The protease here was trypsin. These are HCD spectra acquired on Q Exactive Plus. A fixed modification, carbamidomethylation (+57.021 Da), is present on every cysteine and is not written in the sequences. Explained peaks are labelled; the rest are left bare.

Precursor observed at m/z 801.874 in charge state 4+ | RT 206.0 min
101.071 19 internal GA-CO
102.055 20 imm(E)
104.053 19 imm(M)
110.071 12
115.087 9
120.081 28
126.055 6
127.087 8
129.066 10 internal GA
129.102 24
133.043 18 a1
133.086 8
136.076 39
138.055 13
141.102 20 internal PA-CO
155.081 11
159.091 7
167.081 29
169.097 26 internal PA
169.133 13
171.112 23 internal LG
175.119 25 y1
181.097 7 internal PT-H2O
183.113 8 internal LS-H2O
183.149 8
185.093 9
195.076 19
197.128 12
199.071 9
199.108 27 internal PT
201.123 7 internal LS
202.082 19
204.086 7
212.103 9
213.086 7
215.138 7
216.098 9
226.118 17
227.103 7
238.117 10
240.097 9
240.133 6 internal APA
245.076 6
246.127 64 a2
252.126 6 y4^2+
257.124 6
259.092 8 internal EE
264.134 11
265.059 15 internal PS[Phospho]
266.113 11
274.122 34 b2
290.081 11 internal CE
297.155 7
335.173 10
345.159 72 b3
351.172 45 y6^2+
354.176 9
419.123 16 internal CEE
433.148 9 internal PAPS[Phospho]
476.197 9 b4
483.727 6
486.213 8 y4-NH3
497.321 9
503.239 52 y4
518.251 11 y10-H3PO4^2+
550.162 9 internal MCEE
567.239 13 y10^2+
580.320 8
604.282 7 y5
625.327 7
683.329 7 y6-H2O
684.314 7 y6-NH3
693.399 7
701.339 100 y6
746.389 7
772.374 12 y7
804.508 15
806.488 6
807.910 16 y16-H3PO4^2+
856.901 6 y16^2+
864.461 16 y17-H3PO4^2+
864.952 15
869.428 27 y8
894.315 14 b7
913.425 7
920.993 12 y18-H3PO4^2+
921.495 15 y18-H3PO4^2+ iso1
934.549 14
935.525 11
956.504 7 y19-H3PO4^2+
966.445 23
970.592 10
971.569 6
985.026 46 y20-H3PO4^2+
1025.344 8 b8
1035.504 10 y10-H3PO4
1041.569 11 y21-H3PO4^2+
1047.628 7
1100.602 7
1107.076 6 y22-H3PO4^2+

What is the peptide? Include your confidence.
1. CLAMCEEMLGALLSRPAPAPS[Phospho]PAPTPACR, 98%

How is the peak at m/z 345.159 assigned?
Ion b3 is the peak at m/z 345.159: the first 3 residues (CLA), charge 1+.

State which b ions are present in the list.
b2, b3, b4, b7 and b8.